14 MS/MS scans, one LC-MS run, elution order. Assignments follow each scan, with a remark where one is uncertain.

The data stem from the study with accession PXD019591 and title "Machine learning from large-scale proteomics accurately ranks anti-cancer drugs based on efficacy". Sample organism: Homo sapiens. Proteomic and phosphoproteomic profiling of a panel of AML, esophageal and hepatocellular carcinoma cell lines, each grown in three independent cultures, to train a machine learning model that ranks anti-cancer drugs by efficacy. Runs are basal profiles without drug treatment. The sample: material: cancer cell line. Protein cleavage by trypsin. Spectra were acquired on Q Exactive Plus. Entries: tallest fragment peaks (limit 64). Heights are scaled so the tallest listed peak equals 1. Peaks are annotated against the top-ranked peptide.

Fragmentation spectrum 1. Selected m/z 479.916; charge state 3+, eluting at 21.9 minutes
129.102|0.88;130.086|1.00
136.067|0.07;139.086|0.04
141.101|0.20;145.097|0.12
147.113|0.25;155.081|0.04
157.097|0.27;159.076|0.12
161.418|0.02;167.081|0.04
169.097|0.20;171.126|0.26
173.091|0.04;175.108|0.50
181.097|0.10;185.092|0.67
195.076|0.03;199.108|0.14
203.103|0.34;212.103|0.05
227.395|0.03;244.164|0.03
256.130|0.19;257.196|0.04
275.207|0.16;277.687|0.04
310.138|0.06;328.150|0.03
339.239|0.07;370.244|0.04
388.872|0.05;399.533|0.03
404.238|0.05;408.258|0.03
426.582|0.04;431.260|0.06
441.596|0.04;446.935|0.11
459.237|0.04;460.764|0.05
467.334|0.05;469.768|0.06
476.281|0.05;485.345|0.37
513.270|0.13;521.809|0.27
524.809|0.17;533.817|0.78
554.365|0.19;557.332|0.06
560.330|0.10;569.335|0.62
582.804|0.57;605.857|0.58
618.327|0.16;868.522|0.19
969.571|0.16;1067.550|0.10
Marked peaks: y(1) +K 147.113 | y(2) +K 275.207 | y(4) +PL 485.345 | y(9) 1067.550 | y(10) 2+ +P 582.804 | y(10) 3+ 388.872 | y(11) 2+ +A 618.327 | b(2) +TT 203.103 | y(1)-H2O 129.102 | y(1)-NH3 130.086 | y(2)-H2O 257.196 | y(4)-H2O 467.334 | y(5)-H3PO4 554.365 | y(5)-H3PO4 2+ 277.687 | y(7)-H3PO4 2+ 370.244 | y(8)-H3PO4 868.522 | y(9)-H3PO4 969.571 | y(10)-H3PO4 2+ 533.817 | y(11)-H3PO4 2+ 569.335 | b(2)-H2O 185.092 | b(3)-H2O 256.130 | a(2) 175.108 | AP-CO internal 141.101 | TA-CO internal 145.097 | TA-H2O internal 155.081 | AP internal 169.097 | TA internal 173.091 | PT-H2O internal 181.097 | PT internal 199.108 | PTE-H2O internal 310.138 | PTE internal 328.150 | PLK internal 339.239 | PTEGK internal 513.270
Candidate: TTAPTEGKS[+79.9663]PLKK
Certainty: high
Mods: phosphorylation on S9
Calculated monoisotopic mass: 1436.7276 Da
Share of listed intensity explained: 76%
Species: Homo sapiens

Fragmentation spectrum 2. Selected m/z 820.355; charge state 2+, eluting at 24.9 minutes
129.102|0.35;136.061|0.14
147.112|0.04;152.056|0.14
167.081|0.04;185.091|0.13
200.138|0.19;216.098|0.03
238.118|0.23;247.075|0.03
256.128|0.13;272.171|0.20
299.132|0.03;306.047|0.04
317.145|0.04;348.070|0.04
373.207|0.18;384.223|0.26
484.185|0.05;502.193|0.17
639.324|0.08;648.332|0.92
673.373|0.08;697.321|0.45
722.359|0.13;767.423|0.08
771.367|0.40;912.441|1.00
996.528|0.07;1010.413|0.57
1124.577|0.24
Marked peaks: y(1) +K 147.112 | y(3) +PE 373.207 | y(9) 1010.413 | y(13) 2+ 697.321 | b(2) +MD 247.075 | b(5) +PSA 502.193 | y(1)-H2O 129.102 | y(9)-H3PO4 912.441 | y(13)-H3PO4 2+ 648.332 | b(5)-H2O 484.185 | precursor-H3PO4 2+ 771.367 | PS-H2O internal 167.081 | PS internal 185.091 | AK internal 200.138 | SQ internal 216.098 | PSA-H2O internal 238.118 | PSA internal 256.128 | PSAK internal 384.223
Candidate: MDPSAKPSASQS[+79.9663]PEK
Certainty: low
Alternatives: MDPSAKPSAS[+79.9663]QSPEK [very low]; MDPSAKPS[+79.9663]ASQSPEK [very low]
Species: Homo sapiens

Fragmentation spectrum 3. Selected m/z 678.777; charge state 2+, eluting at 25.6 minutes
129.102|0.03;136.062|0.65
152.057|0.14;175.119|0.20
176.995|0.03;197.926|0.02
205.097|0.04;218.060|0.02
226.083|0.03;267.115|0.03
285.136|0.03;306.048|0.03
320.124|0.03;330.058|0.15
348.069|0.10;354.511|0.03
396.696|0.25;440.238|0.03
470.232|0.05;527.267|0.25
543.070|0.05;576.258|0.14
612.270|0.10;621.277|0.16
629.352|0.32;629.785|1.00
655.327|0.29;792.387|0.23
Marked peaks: y(1) +R 175.119 | y(3) +QH 440.238 | y(4) +S 527.267 | y(5) +Q 655.327 | y(6) +H 792.387 | y(6) 2+ 396.696 | y(7) 2+ +F 470.232 | b(3)-H3PO4 320.124 | precursor-H3PO4 2+ 629.785 | FH internal 285.136
Candidate: S[+79.9663]YSFHQSQHR
Certainty: medium
Alternatives: SYS[+79.9663]FHQSQHR [very low]
Species: Homo sapiens

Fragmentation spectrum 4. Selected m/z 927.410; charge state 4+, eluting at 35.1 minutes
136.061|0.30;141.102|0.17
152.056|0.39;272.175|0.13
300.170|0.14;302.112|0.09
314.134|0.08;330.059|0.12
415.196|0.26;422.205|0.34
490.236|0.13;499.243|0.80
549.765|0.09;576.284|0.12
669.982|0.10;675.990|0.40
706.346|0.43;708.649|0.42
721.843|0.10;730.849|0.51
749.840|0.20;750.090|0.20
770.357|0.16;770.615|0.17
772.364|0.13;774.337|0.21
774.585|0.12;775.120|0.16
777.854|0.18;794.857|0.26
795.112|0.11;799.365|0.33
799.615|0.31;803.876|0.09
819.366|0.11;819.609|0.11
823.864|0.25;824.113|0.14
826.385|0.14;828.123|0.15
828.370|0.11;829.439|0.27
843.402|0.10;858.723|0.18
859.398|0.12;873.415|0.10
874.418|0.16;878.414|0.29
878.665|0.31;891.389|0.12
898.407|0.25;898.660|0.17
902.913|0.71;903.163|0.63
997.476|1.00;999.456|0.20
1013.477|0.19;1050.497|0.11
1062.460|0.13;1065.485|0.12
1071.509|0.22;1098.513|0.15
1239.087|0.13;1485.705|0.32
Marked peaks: y(8) 706.346 | y(9) +H 843.402 | y(9) 2+ 422.205 | y(11) +PG 997.476 | y(11) 2+ 499.243 | y(12) +T 1098.513 | y(12) 2+ 549.765 | y(16) 2+ 730.849 | y(22) 2+ 1062.460 | y(22) 3+ 708.649 | y(34) 4+ 823.864 | b(2) +IW 300.170 | b(3) +D 415.196 | y(9)-NH3 826.385 | y(11)-H2O 2+ 490.236 | y(13)-H2O 2+ 576.284 | y(16)-H2O 2+ 721.843 | y(17)-H3PO4 2+ 772.364 | y(22)-H3PO4 2+ 1013.477 | b(15)-H3PO4 1485.705 | a(2) 272.175 | precursor-H3PO4 4+ 902.913 | WD internal 302.112 | DPT internal 314.134 | y(34) 4+ M+1 824.113 | precursor-H3PO4 4+ M+1 903.163
Candidate: IWDPTPSHT[+79.9663]PAGAATPGRGDT[+79.9663]PGHATPGHGGATSSAR
Certainty: very low
Alternatives: IWDPT[+79.9663]PSHTPAGAATPGRGDT[+79.9663]PGHATPGHGGATSSAR [very low]; IWDPTPS[+79.9663]HTPAGAATPGRGDT[+79.9663]PGHATPGHGGATSSAR [very low]; IWDPTPSHTPAGAAT[+79.9663]PGRGDT[+79.9663]PGHATPGHGGATSSAR [very low]
Species: Homo sapiens

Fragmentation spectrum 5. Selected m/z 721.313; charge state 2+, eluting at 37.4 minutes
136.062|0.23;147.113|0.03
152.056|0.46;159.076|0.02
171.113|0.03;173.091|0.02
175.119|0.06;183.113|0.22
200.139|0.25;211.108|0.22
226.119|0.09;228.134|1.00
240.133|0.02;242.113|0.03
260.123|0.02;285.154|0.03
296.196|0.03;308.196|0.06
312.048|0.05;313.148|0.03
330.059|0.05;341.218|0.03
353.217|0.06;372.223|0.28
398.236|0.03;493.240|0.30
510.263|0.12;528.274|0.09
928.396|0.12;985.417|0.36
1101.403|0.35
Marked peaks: y(1) +K 147.113 | y(3) +PQ 372.223 | y(10) 1101.403 | b(2) +LN 228.134 | b(3) +L 341.218 | b(4) +G 398.236 | y(5)-H3PO4 528.274 | b(2)-NH3 211.108 | a(2) 200.139 | GT internal 159.076 | LG internal 171.113 | PQ internal 226.119 | NLG internal 285.154
Candidate: LNLGTDSDSS[+79.9663]PQK
Certainty: medium
Alternatives: LNLGTDSDS[+79.9663]SPQK [very low]
Species: Homo sapiens

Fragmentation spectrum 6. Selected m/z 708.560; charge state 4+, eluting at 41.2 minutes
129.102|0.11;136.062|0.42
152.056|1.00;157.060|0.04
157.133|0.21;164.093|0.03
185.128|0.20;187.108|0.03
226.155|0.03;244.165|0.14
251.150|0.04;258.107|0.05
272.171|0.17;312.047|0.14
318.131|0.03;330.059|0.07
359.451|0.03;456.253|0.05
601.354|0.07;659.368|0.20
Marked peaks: y(2) +PK 244.165 | y(5) 2+ +HSS[+79.9663] 318.131 | b(2) +LA 185.128 | y(1)-H2O 129.102 | y(2)-H2O 226.155 | a(2) 157.133
Candidate: LATSSASSQSHTFISSVESEC[+57.0215]HSS[+79.9663]PK
Certainty: very low
Alternatives: LATSSASSQSHTFISSVESEC[+57.0215]HS[+79.9663]SPK [very low]

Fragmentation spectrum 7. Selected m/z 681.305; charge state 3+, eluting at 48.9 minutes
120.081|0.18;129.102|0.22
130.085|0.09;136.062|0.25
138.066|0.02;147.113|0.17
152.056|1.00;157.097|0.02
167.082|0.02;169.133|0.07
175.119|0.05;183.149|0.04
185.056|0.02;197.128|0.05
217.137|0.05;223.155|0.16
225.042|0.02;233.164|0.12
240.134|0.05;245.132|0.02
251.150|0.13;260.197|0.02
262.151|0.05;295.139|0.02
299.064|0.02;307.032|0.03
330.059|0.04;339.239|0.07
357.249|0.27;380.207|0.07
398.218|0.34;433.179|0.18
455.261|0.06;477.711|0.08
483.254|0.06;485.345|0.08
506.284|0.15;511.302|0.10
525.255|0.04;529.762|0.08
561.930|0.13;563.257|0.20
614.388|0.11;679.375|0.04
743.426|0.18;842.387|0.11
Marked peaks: y(1) +K 147.113 | y(2) +L 260.197 | y(3) +P 357.249 | y(4) +K 485.345 | y(5) +E 614.388 | y(6) +E 743.426 | b(3) +FLH 398.218 | b(4) +I 511.302 | y(1)-H2O 129.102 | y(1)-NH3 130.085 | y(3)-H2O 339.239 | y(9)-H3PO4 2+ 529.762 | y(14)-H3PO4 2+ 842.387 | b(3)-H2O 380.207 | a(2) 233.164 | immonium F 120.081
Candidate: FLHIMEDDS[+79.9663]MEEKPLK
Certainty: high
Mods: phosphorylation on S9
Calculated monoisotopic mass: 2040.8938 Da
Share of listed intensity explained: 42%
Species: Homo sapiens

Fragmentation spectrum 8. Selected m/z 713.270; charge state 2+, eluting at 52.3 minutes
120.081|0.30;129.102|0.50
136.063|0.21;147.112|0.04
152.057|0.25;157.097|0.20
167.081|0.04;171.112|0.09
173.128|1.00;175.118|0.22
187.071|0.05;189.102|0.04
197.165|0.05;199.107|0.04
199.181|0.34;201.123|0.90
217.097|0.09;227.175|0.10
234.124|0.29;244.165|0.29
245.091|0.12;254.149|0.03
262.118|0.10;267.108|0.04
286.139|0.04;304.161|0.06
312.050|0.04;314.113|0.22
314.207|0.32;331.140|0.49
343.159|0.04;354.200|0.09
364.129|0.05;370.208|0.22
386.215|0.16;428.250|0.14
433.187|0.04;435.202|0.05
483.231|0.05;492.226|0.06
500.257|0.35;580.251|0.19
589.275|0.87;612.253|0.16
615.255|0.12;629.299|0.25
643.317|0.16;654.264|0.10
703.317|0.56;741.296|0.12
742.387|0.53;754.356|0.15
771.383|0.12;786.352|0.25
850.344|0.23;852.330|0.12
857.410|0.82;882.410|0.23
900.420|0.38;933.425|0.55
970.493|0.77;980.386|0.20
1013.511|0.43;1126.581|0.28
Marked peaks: y(1) +R 175.118 | y(2) +E 304.161 | y(3) +M 435.202 | y(4) +G 492.226 | y(5) +P 589.275 | y(6) +N 703.317 | b(2) +NF 262.118 | y(5)-H2O 2+ 286.139 | y(6)-H2O 2+ 343.159 | y(7)-CH4SO 786.352 | y(8)-CH4SO 933.425 | y(8)-NH3 980.386 | b(2)-NH3 245.091 | b(3)-H3PO4 331.140 | a(2) 234.124 | immonium F 120.081
Candidate: NFS[+79.9663]FM[+15.9949]NPGMER
Certainty: high
Mods: phosphorylation on S3 and oxidation on M5
Calculated monoisotopic mass: 1424.5254 Da
Share of listed intensity explained: 27%
Species: Homo sapiens
Apparently also in the isolation window: GVEGLIDIENPNR [z=2] - b(2) 157.097 | y(3) 386.215 | y(4) 500.257 | y(5) 629.299 | y(6) 742.387 | y(7) 857.410 | y(8) 970.493

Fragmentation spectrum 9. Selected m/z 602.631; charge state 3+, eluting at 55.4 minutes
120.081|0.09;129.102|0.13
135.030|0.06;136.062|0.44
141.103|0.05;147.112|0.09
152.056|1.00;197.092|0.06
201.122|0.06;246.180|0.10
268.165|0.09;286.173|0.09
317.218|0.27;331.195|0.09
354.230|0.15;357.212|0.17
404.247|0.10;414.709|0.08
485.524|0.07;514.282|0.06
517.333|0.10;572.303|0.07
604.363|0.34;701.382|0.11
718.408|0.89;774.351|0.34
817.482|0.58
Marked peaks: y(1) +K 147.112 | y(3) +GL 317.218 | y(4) +S 404.247 | y(5) +L 517.333 | y(6) +S 604.363 | y(7) +N 718.408 | y(8) +V 817.482 | y(1)-H2O 129.102 | y(7)-NH3 701.382 | SL internal 201.122 | SVV-H2O internal 268.165 | SVV internal 286.173 | LGSV internal 357.212
Candidate: SS[+79.9663]PHGSLGSVVNSLSGLK
Certainty: low
Alternatives: SSPHGS[+79.9663]LGSVVNSLSGLK [very low]; S[+79.9663]SPHGSLGSVVNSLSGLK [very low]; SSPHGSLGS[+79.9663]VVNSLSGLK [very low]
Species: Homo sapiens

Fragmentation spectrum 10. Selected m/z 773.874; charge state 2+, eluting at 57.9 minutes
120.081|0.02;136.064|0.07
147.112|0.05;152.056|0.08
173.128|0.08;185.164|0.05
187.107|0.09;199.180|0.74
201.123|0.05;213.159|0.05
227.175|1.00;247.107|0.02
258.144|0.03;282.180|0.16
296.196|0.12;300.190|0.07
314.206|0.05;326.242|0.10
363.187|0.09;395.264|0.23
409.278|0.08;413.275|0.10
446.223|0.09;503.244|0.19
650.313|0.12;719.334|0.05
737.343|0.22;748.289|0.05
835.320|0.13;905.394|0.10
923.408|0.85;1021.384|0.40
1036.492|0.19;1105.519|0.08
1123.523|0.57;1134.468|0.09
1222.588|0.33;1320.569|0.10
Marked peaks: y(1) +K 147.112 | y(3) +SE 363.187 | y(6) +FGT[+79.9663] 748.289 | y(7) +S 835.320 | y(9) +GE 1021.384 | y(10) +I 1134.468 | y(12) +VS 1320.569 | b(2) +IL 227.175 | b(3) +V 326.242 | b(4) +S 413.275 | y(2)-H2O 258.144 | y(4)-H3PO4 446.223 | y(5)-H3PO4 503.244 | y(6)-H3PO4 650.313 | y(7)-H3PO4 737.343 | y(9)-H3PO4 923.408 | y(10)-H3PO4 1036.492 | y(11)-H3PO4 1123.523 | y(12)-H3PO4 1222.588 | b(4)-H2O 395.264 | a(2) 199.180 | SI-CO internal 173.128 | LV-CO internal 185.164 | VS internal 187.107 | SI internal 201.123 | LV internal 213.159 | LVS-H2O internal 282.180 | LVS internal 300.190 | immonium F 120.081
Candidate: ILVSIGESFGT[+79.9663]SEK
Certainty: medium
Alternatives: ILVSIGESFGTS[+79.9663]EK [very low]
Species: Homo sapiens

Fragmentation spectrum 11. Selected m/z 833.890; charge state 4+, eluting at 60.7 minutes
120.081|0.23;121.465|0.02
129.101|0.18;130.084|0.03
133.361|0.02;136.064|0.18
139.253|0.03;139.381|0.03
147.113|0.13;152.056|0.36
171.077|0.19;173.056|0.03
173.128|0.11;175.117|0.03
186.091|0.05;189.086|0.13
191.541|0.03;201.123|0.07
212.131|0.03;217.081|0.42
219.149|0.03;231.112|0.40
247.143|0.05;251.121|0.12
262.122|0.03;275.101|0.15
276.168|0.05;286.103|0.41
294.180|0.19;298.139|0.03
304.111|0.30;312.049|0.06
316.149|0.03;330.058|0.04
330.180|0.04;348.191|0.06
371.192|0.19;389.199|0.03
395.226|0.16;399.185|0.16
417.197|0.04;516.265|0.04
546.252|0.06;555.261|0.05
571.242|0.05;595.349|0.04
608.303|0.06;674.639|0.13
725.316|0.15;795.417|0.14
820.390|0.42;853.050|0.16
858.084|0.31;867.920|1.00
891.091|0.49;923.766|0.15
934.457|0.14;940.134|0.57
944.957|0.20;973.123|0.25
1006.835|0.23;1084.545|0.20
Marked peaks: y(1) +K 147.113 | y(2) +F 294.180 | y(3) +T 395.226 | y(5) +SI 595.349 | y(7) +AE 795.417 | y(15) 2+ 867.920 | y(22) 3+ 853.050 | y(24) 3+ +VL 923.766 | b(2) +TD 217.081 | b(3) +S 304.111 | b(4) +L 417.197 | y(1)-H2O 129.101 | y(1)-NH3 130.084 | y(2)-H2O 276.168 | y(17)-H3PO4 2+ 944.957 | b(3)-H2O 286.103 | b(4)-H2O 399.185 | b(5)-H2O 546.252 | a(2) 189.086 | a(4) 389.199 | SL-CO internal 173.128 | SL internal 201.123 | FV-CO internal 219.149 | FV internal 247.143 | DSL-H2O internal 298.139 | DSL internal 316.149 | SLF-H2O internal 330.180 | SLF internal 348.191 | PSRDD internal 571.242 | immonium F 120.081
Candidate: TDSLFVLPSRDDAT[+79.9663]PVRDEPMDAESITFK
Certainty: medium
Alternatives: TDSLFVLPS[+79.9663]RDDATPVRDEPMDAESITFK [very low]
Species: Homo sapiens

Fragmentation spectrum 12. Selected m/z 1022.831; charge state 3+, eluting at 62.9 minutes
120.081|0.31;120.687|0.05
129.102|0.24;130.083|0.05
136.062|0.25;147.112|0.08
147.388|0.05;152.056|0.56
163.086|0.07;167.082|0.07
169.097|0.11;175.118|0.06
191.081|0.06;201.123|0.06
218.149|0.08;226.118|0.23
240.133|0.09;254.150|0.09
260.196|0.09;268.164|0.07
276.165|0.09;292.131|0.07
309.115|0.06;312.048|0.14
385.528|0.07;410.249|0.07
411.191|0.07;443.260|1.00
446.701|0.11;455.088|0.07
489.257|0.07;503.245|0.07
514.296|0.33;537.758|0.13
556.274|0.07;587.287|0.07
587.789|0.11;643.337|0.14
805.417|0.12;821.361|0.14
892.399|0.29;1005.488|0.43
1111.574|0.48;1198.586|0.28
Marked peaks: y(1) +K 147.112 | y(2) +A 218.149 | y(4) +PQ 443.260 | y(5) +A 514.296 | y(6) +E 643.337 | y(10) 1111.574 | y(11) +S 1198.586 | b(7) 821.361 | b(7) 2+ 411.191 | b(8) +A 892.399 | b(8) 2+ 446.701 | b(9) +I 1005.488 | b(9) 2+ 503.245 | y(1)-H2O 129.102 | y(2)-NH3 201.123 | b(4)-H3PO4 410.249 | b(10)-H2O 2+ 537.758 | b(11)-H2O 2+ 587.287 | b(11)-NH3 2+ 587.789 | AP internal 169.097 | PQ internal 226.118
Candidate: RLS[+79.9663]AQGQAISVVGSLSSM[+15.9949]SPLEEEAPQAK
Certainty: fairly high
Mods: phosphorylation on S3 and oxidation on M18
Calculated monoisotopic mass: 3065.4740 Da
Share of listed intensity explained: 63%
Species: Homo sapiens

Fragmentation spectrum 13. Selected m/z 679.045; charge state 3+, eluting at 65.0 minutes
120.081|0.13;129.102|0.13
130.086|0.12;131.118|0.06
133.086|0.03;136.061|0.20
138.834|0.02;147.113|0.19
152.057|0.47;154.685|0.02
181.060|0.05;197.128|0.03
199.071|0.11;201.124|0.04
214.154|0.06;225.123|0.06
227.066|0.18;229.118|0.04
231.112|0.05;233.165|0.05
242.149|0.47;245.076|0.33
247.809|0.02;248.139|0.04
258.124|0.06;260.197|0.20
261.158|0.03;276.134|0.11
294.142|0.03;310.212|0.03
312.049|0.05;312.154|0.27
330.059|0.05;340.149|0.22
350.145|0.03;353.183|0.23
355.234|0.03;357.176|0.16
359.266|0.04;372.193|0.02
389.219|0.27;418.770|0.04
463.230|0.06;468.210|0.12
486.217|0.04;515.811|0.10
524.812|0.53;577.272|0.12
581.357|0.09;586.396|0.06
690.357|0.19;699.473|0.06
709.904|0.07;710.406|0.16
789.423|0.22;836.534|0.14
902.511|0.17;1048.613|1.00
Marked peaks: y(1) +K 147.113 | y(2) +L 260.197 | y(3) +V 359.266 | y(5) +NI 586.396 | y(6) +I 699.473 | y(7) +H 836.534 | y(7) 2+ 418.770 | y(9) +PD 1048.613 | y(9) 2+ 524.812 | y(10) 2+ +L 581.357 | b(2) +ED 245.076 | b(4) +IQ 486.217 | y(1)-H2O 129.102 | y(1)-NH3 130.086 | y(9)-H2O 2+ 515.811 | y(12)-H2O 2+ 709.904 | y(12)-NH3 2+ 710.406 | b(2)-H2O 227.066 | b(3)-H2O 340.149 | b(4)-H2O 468.210 | DI-CO internal 201.124 | IQ-CO internal 214.154 | DI internal 229.118 | FL-CO internal 233.165 | IQ internal 242.149 | QF-CO internal 248.139 | FL internal 261.158 | QF internal 276.134 | PDH internal 350.145 | IQI internal 355.234 | DIQ internal 357.176 | IQF internal 389.219 | LPDH internal 463.230 | PDHIN internal 577.272 | PDHINI internal 690.357 | immonium F 120.081
Candidate: EDIQIQFLPDHINIVLK
Certainty: high
Mods: none
Calculated monoisotopic mass: 2034.1150 Da
Share of listed intensity explained: 71%
Species: Homo sapiens

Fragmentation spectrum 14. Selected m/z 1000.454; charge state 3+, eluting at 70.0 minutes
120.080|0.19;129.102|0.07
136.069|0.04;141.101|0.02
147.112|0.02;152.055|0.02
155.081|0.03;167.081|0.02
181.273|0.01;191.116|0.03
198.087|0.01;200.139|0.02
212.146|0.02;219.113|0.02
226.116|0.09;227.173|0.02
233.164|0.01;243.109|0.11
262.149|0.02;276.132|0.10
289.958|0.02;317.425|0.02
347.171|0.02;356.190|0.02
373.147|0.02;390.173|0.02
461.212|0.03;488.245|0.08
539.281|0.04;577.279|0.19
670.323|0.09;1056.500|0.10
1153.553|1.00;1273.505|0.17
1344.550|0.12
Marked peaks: y(1) +K 147.112 | y(5) 539.281 | y(6) +M 670.323 | y(10) 1056.500 | y(11) +P 1153.553 | y(11) 2+ 577.279 | b(11) 1273.505 | b(12) +A 1344.550 | y(1)-H2O 129.102 | y(2)-H2O 200.139 | PG internal 155.081 | AF-CO internal 191.116 | AF internal 219.113 | QN internal 243.109 | FQ internal 276.132 | AFQ internal 347.171 | QNI internal 356.190 | FQN internal 390.173 | AFQN internal 461.212 | immonium F 120.080
Candidate: SVEERDSGS[+79.9663]FVAFQNIPGSELMSSFAK
Certainty: very low
Alternatives: SVEERDS[+79.9663]GSFVAFQNIPGSELMSSFAK [very low]; S[+79.9663]VEERDSGSFVAFQNIPGSELMSSFAK [very low]
Species: Homo sapiens